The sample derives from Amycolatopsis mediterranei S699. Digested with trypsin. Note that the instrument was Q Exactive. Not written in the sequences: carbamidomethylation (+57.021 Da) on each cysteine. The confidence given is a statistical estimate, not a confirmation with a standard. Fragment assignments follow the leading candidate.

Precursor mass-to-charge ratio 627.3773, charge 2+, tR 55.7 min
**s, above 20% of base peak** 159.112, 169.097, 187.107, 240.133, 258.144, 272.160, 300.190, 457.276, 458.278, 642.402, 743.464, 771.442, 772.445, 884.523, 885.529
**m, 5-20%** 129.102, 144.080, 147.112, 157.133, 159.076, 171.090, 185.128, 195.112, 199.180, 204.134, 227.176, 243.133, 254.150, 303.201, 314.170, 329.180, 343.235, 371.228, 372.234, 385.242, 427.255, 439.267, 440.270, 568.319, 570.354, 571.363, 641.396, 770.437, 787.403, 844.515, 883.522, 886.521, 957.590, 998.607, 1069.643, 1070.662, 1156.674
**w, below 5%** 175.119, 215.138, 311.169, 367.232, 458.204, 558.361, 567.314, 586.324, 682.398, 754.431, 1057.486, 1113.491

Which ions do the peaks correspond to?
y1-H2O at 129.10, y1 at 147.11, a2 at 159.11, b2-H2O at 169.10, b2 at 187.11, y2 at 204.13, b3-H2O at 240.13, PGV internal at 254.15, b3 at 258.14, SAL internal at 272.16, y3 at 303.20, PGVG internal at 311.17, LEA internal at 314.17, a4 at 343.24, LPGV internal at 367.23, b4 at 371.23, SALL internal at 385.24, ALLE internal at 427.26, y5 at 457.28, y6 at 570.35, y7 at 641.40, y8 at 770.44, y9 at 883.52

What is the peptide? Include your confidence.
#1 VSALLEALPGVGK, 99%